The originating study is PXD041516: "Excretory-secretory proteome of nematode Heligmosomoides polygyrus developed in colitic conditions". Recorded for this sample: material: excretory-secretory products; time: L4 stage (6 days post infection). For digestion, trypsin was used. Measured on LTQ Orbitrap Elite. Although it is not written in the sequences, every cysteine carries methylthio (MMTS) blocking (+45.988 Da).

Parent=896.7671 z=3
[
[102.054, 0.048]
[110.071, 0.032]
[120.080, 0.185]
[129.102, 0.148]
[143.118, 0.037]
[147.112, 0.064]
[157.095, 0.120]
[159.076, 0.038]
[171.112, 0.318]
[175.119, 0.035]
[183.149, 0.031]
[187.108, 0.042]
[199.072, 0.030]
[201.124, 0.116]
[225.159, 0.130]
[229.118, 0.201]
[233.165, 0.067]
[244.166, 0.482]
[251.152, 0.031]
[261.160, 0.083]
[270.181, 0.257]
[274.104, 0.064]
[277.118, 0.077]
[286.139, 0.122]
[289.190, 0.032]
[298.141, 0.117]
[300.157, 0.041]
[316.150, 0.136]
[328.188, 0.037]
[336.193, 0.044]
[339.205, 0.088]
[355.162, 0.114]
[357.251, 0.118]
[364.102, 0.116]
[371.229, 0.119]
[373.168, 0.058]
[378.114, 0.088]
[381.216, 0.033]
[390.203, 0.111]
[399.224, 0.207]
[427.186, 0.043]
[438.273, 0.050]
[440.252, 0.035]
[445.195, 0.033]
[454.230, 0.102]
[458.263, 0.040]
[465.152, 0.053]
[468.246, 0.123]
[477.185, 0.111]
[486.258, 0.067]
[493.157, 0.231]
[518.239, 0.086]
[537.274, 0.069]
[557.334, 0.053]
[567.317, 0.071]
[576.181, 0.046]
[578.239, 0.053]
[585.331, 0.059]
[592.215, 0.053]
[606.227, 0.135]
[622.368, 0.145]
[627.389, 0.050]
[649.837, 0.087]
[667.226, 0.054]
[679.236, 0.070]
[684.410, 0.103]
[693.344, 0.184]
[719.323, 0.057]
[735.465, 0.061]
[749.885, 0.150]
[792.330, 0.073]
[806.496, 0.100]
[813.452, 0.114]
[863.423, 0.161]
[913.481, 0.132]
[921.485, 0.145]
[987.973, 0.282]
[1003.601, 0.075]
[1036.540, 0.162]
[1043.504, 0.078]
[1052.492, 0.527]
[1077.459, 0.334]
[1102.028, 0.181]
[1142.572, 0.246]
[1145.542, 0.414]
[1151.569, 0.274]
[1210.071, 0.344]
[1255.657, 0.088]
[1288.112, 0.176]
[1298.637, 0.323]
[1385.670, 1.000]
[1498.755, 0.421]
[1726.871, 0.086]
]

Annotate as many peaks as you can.
  102.054 imm. E
  110.071 imm. H
  120.080 imm. F
  129.102 y1-H2O
  143.118 a2
  147.112 y1
  171.112 b2
  187.108 SV internal
  201.124 IS internal
  229.118 VE internal
  244.166 y2
  251.152 HL internal
  270.181 b3
  286.139 GVE internal
  298.141 VES-H2O internal
  300.157 DAL internal
  316.150 VES internal
  328.188 VDI internal
  357.251 y3
  364.102 CVD internal
  371.229 a4
  378.114 VEC internal
  381.216 b4-H2O
  399.224 b4
  445.195 ESVE internal
  458.263 a5
  468.246 b5-H2O
  477.185 VECV internal
  486.258 b5
  493.157 FDDD internal
  557.334 a6
  567.317 b6-H2O
  585.331 b6
  622.368 y5
  693.344 y12^2
  749.885 y13^2
  806.496 y7
  913.481 y16^2
  987.973 y17^2
  1036.540 y9
  1052.492 y18^2
  1077.459 b10
  1102.028 y19^2
  1145.542 y20^2
  1151.569 y10
  1210.071 y21^2
  1288.112 y23^2
  1298.637 y11
  1385.670 y12
  1498.755 y13
  1726.871 y15

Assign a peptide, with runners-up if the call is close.
IGVESVECVDIISFDDDALQHLPK - 99%

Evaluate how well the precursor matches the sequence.
Expected m/z 896.7680; deviation -1.0 ppm.